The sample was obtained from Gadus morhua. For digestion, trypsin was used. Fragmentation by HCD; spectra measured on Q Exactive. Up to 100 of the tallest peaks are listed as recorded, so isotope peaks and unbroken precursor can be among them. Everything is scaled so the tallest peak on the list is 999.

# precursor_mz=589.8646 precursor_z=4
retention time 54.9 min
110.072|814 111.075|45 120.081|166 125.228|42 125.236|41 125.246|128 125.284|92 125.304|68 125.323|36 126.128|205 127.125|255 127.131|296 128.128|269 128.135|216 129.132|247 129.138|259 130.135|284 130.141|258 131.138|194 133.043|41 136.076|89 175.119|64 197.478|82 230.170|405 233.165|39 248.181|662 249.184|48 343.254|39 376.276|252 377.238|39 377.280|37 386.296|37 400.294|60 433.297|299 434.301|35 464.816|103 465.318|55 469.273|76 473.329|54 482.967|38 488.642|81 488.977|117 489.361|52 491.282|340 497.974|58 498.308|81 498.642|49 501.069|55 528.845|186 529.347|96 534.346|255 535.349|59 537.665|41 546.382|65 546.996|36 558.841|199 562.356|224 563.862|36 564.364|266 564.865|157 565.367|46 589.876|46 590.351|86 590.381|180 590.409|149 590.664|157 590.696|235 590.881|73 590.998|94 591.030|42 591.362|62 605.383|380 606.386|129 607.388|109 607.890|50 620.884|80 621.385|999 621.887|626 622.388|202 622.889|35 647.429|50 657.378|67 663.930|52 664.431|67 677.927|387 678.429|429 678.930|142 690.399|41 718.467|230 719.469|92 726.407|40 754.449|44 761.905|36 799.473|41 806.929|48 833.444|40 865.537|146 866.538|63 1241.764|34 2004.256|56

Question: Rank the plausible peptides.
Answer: [TMT6plex]-K[TMT6plex]LVEQANLHFIATGK[TMT6plex]
Probability: 0.99
Also possible: none in contention

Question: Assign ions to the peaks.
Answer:
y1: 376.276
y2: 433.297
y3: 534.346
y4: 605.383
y5: 718.467
y6: 865.537
b3^2+: 400.294
b4^2+: 464.816
b5^2+: 528.845
b6^2+: 564.364
b7: 1241.764
b7^2+: 621.385
b8^2+: 677.927
b9^3+: 497.974
b10^3+: 546.996
Imm-H: 110.072
Imm-F: 120.081
tag ion: 230.170
reporter ion: 126.128
reporter ion: 127.125
reporter ion: 127.131
reporter ion: 128.128
reporter ion: 128.135
reporter ion: 129.132
reporter ion: 129.138
reporter ion: 130.135
reporter ion: 130.141
reporter ion: 131.138
Imm-H 13C: 111.075
y1 13C: 377.280
y2 13C: 434.301
b4^2+ 13C: 465.318
b9^3+ 13C: 498.308
b9^3+ 13C2: 498.642
b5^2+ 13C: 529.347
y3 13C: 535.349
b6^2+ 13C: 564.865
b6^2+ 13C2: 565.367
y4 13C: 606.386
b7^2+ 13C: 621.887
b7^2+ 13C2: 622.388
b7^2+ 13C3: 622.889
b8^2+ 13C: 678.429
b8^2+ 13C2: 678.930
y5 13C: 719.469
y6 13C: 866.538

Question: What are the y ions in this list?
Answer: y1, y2, y3, y4, y5 and y6.